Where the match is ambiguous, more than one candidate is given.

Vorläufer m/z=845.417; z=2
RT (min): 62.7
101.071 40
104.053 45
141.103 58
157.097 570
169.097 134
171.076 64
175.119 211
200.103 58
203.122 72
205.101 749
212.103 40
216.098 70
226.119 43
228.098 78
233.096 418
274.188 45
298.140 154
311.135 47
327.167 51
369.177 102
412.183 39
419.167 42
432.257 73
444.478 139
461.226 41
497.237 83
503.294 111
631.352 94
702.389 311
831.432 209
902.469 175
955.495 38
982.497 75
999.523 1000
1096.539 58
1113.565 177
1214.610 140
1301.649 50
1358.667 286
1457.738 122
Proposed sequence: TMVGSTNPAEAQAGTVR, secure, 99%
Modifications: none
Molecular formula: C68H116N22O26S
Calculated mass: 1688.8152 Da
Share of listed intensity explained: 90%
Measured neutral mass: 1688.819 Da
Peak identities:
101.071 40 "Imm-Q"
104.053 45 "Imm-M"
141.103 58 "internal PA-CO"
157.097 570 "internal VG"
169.097 134 "internal PA"
171.076 64 "n/a"
175.119 211 "y1"
200.103 58 "internal AQ"
203.122 72 "n/a"
205.101 749 "a2"
212.103 40 "internal NP"
216.098 70 "internal TN"
226.119 43 "n/a"
228.098 78 "n/a"
233.096 418 "b2"
274.188 45 "y2"
298.140 154 "internal PAE"
311.135 47 "n/a"
327.167 51 "n/a"
369.177 102 "internal PAEA"
412.183 39 "internal NPAE"
419.167 42 "n/a"
432.257 73 "y4"
444.478 139 "n/a"
461.226 41 "n/a"
497.237 83 "internal PAEAQ"
503.294 111 "y5"
631.352 94 "y6"
702.389 311 "y7"
831.432 209 "y8"
902.469 175 "y9"
955.495 38 "n/a"
982.497 75 "y10-NH3"
999.523 1000 "y10"
1096.539 58 "y11-NH3"
1113.565 177 "y11"
1214.610 140 "y12"
1301.649 50 "y13"
1358.667 286 "y14"
1457.738 122 "y15"

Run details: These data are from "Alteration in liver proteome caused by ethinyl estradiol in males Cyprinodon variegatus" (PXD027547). Sample from Cyprinodon variegatus. Proteolytic enzyme: trypsin. Which instrument? LTQ Orbitrap Elite.